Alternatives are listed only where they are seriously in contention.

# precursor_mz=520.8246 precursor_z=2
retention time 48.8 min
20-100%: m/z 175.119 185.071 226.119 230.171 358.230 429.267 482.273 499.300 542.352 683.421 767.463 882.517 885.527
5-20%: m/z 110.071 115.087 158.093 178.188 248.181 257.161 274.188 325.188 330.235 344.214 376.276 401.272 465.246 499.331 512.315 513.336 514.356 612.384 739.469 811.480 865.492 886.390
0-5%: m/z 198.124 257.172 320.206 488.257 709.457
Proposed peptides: {"(+229.16)-QALPQVR": "99%"}
Modifications: a TMT 6/10/11-plex tag on the N-terminus | Elemental formula: C43[13C]4H82N13[15N]O12 | Precursor error: +0.5 ppm | Share of listed intensity explained: 64% | Protein: Copine-1 (CPNE1, Q99829) | Protein's organism: Homo sapiens | Measured neutral mass: 1039.635 Da | Order not fixed by the main ion series: P4-Q5
Ion assignments: 158.093 y_1-NH3 | 175.119 y_1 | 198.124 int(PQ-CO) | 226.119 int(PQ) | 230.171 intact tag | 257.161 y_2-NH3 | 274.188 y_2 | 325.188 int(PQV) | 330.235 a_1 | 358.230 b_1 | 401.272 a_2 | 429.267 b_2 | 482.273 y_4-NH3 | 499.300 y_4 | 512.315 precursor-NH3++ | 514.356 a_3 | 542.352 b_3 | 612.384 y_5 | 683.421 y_6 | 739.469 a_5 | 767.463 b_5

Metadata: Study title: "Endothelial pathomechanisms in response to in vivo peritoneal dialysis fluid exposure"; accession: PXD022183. The material is from Homo sapiens. Micro-dissected arteriolar rings lysed in urea/thiourea/CHAPS buffer, FASP tryptic digestion, TMT 10-plex labelling, pooled, high-pH reverse-phase offline fractionation, low-pH nano-LC-MS/MS with data-dependent top-15 HCD on Orbitrap. The sample was digested using trypsin. The instrument was Q Exactive, and the fragmentation method was HCD.